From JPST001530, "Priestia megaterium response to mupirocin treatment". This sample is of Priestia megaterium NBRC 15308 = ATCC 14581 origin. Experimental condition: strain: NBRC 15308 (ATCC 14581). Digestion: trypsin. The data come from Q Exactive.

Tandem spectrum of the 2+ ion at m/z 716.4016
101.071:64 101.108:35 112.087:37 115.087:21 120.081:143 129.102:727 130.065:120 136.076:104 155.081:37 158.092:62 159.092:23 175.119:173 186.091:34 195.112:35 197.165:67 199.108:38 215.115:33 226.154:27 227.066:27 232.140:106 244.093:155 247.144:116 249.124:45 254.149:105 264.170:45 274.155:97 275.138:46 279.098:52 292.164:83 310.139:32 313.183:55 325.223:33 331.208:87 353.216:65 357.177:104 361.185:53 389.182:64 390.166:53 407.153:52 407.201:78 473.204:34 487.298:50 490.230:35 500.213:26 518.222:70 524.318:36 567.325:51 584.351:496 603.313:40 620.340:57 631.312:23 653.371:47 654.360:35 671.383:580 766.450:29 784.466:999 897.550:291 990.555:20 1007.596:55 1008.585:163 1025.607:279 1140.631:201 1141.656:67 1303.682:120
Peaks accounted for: 175.119 y1 +R | 232.140 y2 +G | 331.208 y3 +V | 487.298 y5 +GV | 584.351 y6 +P | 671.383 y7 +S | 784.466 y8 +L | 897.550 y9 +I | 1025.607 y10 +Q | 1140.631 y11 +D | 292.164 b2 +KY | 158.092 y1-NH3 | 215.115 y2-NH3 | 567.325 y6-NH3 | 653.371 y7-H2O | 654.360 y7-NH3 | 766.450 y8-H2O | 1007.596 y10-H2O | 1008.585 y10-NH3 | 274.155 b2-H2O | 275.138 b2-NH3 | 389.182 b3-H2O | 390.166 b3-NH3 | 518.222 b4-NH3 | 631.312 b5-NH3 | 620.340 b12-H2O++ | 101.108 a1 | 264.170 a2 | 155.081 int. PG | 244.093 int. DQ | 254.149 int. PGV | 279.098 int. YD | 353.216 int. PGVV | 357.177 int. DQI | 407.153 int. YDQ | 101.071 imm. Q | 112.087 imm. R-NH3 | 136.076 imm. Y
Leading candidate: KYDQILSPGVVGR
Confidence: very high
Elemental formula: C64H106N18O19 | Calculated mass: 1430.7882 Da | Mass error: +0.3 ppm | Cleavages seen: 10 of 12 | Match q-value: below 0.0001 | From protein: Quinol oxidase subunit 2 (qoxA, A0A0B6AKT7) | Measured neutral mass: 1430.789 Da | Order not fixed by the main ion series: K1-Y2, G9-V10